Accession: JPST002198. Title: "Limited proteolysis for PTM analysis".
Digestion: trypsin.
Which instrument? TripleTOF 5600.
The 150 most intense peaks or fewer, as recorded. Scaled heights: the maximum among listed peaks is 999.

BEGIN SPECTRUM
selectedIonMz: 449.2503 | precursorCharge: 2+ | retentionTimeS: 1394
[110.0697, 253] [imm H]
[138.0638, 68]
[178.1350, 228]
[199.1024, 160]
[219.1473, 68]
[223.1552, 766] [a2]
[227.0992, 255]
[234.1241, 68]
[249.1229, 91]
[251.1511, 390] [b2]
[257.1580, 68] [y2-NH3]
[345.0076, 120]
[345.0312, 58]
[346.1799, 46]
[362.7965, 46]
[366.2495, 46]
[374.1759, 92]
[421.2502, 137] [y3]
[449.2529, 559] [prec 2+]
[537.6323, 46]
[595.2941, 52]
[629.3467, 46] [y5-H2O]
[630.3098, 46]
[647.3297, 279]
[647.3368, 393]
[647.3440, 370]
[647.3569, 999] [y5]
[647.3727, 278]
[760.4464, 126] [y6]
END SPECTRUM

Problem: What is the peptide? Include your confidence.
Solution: HIPEFVR (confidence 0.90)